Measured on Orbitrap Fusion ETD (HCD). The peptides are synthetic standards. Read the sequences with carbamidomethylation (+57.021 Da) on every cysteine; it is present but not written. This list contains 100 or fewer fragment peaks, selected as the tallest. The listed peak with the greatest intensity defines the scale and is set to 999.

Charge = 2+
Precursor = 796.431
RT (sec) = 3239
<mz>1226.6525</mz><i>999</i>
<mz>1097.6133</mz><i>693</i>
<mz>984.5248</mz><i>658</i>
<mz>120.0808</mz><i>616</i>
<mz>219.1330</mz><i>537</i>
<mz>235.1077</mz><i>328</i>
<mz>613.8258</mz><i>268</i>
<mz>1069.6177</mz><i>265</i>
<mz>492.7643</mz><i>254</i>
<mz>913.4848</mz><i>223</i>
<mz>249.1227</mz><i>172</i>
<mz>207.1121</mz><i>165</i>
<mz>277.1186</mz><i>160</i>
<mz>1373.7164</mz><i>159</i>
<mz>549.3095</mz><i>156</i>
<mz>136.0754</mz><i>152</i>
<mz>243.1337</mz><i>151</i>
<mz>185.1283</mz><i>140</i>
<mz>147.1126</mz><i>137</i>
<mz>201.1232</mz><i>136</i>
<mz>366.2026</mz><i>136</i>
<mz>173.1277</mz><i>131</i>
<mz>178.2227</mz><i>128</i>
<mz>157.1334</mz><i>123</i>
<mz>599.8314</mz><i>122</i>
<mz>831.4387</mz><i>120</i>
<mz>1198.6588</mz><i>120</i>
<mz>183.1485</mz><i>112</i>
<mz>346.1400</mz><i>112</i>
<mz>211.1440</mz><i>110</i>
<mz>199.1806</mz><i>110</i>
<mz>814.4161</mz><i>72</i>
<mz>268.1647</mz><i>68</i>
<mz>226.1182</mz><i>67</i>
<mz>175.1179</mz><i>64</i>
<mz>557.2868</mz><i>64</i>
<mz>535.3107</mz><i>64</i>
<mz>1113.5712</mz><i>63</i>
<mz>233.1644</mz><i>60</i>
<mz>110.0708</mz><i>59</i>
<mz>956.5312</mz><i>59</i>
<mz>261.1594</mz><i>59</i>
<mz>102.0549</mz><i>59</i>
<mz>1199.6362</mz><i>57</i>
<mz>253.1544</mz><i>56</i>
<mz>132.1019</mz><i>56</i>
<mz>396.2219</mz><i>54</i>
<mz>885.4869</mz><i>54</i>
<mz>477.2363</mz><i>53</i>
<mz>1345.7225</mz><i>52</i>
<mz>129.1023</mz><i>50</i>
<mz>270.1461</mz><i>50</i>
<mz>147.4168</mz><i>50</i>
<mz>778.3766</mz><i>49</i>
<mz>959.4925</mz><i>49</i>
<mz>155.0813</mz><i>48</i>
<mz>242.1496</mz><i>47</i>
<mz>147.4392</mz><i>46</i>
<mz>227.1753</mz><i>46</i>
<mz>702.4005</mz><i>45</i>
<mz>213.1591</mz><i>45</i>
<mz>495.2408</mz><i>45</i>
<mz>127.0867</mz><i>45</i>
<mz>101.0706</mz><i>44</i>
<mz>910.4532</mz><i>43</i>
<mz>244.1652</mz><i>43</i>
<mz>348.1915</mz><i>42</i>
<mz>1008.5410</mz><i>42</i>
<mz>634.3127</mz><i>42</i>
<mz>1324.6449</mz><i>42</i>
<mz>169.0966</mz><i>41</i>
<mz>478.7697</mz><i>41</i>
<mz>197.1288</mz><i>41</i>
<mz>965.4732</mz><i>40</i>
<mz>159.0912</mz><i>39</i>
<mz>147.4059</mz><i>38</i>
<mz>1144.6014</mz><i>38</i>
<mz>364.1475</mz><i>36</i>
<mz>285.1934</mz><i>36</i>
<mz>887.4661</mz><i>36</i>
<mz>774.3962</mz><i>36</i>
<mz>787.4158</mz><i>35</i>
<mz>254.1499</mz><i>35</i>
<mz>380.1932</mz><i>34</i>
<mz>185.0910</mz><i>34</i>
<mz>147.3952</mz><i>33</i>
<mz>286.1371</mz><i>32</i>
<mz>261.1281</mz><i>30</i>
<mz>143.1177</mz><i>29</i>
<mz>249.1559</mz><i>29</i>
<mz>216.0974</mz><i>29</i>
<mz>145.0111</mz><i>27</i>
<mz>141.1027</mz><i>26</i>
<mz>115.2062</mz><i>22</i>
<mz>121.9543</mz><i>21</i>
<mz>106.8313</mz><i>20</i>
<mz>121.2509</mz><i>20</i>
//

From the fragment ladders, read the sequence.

Given a precursor m/z of 796.431 and a charge of 2+, the neutral mass equals 1590.847 Da.

y fragments, read from the C-terminus, starting with one water and one proton (19.018):
y1 132.1019: +113.0841 = L/I
y2 219.1330: +87.0311 = S
y3 366.2026: +147.0696 = F
y4 495.2408: +129.0382 = E
What is left from the last y ion to MH+: 1096.61 = residues left unassigned

We read the b series from the N-terminus, starting from a proton (1.007):
b2 155.0813: +154.0740 = possibly G + P (order not shown)
b3 268.1647: +113.0834 = L/I
b4 396.2219: +128.0572 = Q
b? 814.4161: +418.1942 = residues left unassigned
b? 913.4848: +99.0687 = V
b? 984.5248: +71.0400 = A
b? 1097.6133: +113.0885 = L/I
b? 1226.6525: +129.0392 = E
b? 1373.7164: +147.0639 = F
Between the last b ion and the whole peptide (MH+ - H2O): 200.13 = possibly L/I + S, or T + V (order not shown)

What the steps support is <gap 154.0740>LQ<gap 418.1942>VALEFSL; they leave the rest open. L stands for leucine or isoleucine, which have the same mass.

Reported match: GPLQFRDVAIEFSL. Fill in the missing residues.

154.0740 = GP (calculated 154.074)
418.1942 = FRD (calculated 418.196)
Calculated mass 1590.841 Da; observed 1590.847 Da.

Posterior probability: 99%
Fragment assignments: 132.1019 y1, 219.1330 y2, 366.2026 y3, 495.2408 y4, 155.0813 b2, 268.1647 b3, 396.2219 b4, 814.4161 b7, 913.4848 b8, 984.5248 b9, 492.7643 b9++, 1097.6133 b10, 549.3095 b10++, 1226.6525 b11, 613.8258 b11++, 1373.7164 b12, 201.1232 y2-H2O, 348.1915 y3-H2O, 477.2363 y4-H2O, 127.0867 a2, 885.4869 a8, 956.5312 a9, 1069.6177 a10, 1198.6588 a11, 1345.7225 a12, 787.4158 precursor-H2O++, 157.1334 internal-AI-CO, 183.1485 internal-PL-CO, 185.1283 internal-AI, 207.1121 internal-FS-CO, 211.1440 internal-PL, 235.1077 internal-FS, 242.1496 internal-LQ, 243.1337 internal-IE, 249.1227 internal-EF-CO, 277.1186 internal-EF, 286.1371 internal-DVA, 346.1400 internal-EFS-H2O, 364.1475 internal-EFS, 101.0706 imm(Q), 102.0549 imm(E), 120.0808 imm(F)